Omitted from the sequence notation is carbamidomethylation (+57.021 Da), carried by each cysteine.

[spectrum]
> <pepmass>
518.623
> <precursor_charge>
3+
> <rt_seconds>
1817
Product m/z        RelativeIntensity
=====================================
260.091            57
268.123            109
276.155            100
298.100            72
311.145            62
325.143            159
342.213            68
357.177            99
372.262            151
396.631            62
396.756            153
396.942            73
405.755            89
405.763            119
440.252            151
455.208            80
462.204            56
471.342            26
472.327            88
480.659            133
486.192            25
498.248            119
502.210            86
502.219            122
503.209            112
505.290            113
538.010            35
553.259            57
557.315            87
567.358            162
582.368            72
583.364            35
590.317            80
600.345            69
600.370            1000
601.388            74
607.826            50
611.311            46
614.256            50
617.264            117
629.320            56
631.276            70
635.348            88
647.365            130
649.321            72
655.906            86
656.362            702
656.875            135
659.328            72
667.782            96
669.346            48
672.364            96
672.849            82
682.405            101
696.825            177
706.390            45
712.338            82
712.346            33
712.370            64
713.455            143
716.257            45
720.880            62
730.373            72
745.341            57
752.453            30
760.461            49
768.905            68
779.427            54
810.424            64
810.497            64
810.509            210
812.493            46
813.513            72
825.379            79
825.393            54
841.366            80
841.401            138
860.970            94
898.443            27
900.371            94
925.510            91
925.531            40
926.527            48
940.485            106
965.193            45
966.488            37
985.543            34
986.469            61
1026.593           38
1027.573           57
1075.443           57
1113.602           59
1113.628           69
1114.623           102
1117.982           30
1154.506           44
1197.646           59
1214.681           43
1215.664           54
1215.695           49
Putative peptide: IEPTSTDPIEVKPK
Est. probability: 99%
Alternatives: none found
Mods: none
Monoisotopic mass: 1552.8348 Da
Explained intensity: 37%
Backbone bonds with an ion: 10 of 13
Protein match: IFT52 GIFT domain-containing protein (NEF87_003477, A0ABY6HUI4)
Order not shown by the fragments: E10-V11, K12-K14
Identified fragments:
  372.262 y(3)
  600.370 y(5)
  713.455 y(6)
  810.509 y(7)
  405.755 y(7)^2
  925.531 y(8)
  1026.593 y(9)
  1113.602 y(10)
  557.315 y(10)^2
  1214.681 y(11)
  607.826 y(11)^2
  656.362 y(12)^2
  720.880 y(13)^2
  629.320 b(6)
  841.401 b(8)
  582.368 y(5)-H2O
  396.756 y(7)-H2O^2
  505.290 y(9)-NH3^2
  1197.646 y(11)-NH3
  647.365 y(12)-H2O^2
  712.370 y(13)-NH3^2
  611.311 b(6)-H2O

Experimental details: Biological source: Candidatus Lokiarchaeum ossiferum. Conditions of this sample: material: formaldehyde-crosslinked cell lysate; treatment: anti-Lokiactin antibody pull-down; extract: immunoprecipitation, on-bead digest. The enzyme used for digestion was trypsin. MS instrument: timsTOF HT.